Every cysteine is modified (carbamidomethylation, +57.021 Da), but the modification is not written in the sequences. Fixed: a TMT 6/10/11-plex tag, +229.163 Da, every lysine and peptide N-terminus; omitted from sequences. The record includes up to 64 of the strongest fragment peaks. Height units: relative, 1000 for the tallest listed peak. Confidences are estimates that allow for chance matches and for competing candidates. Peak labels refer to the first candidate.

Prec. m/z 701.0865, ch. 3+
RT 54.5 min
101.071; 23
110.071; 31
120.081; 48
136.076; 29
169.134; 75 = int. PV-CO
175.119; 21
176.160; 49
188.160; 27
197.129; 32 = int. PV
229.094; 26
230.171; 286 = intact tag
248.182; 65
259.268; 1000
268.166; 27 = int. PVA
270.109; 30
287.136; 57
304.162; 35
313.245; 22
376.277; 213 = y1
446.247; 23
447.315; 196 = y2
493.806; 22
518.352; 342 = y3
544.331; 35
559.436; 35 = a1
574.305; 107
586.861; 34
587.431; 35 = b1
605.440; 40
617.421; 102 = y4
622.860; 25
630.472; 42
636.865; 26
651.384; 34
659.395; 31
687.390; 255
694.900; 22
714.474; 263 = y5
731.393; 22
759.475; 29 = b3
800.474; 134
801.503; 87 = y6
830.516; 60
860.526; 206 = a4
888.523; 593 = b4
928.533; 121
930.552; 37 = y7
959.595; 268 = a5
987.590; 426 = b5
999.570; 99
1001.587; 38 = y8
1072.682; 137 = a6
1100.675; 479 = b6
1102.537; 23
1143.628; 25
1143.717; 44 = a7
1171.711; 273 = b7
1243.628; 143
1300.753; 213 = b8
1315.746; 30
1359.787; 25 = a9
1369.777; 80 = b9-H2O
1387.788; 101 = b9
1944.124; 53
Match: KDGEVLAESPVAAK - almost certain
Modified residues: only the fixed ones; Elemental formula: C85[13C]12H164N19[15N]3O28; Error: -1.1 ppm; Share of listed intensity explained: 62%; Backbone bonds with an ion: 12 of 13; From protein: D-alanyl-D-alanine carboxypeptidase DacF (dacF, P38422); Protein positions: 353-366; Measured neutral mass: 2100.238 Da

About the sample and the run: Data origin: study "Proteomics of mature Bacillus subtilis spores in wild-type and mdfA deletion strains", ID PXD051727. Source organism: Bacillus subtilis PY79. Peptides were generated by digestion with trypsin. Spectra from Orbitrap Fusion.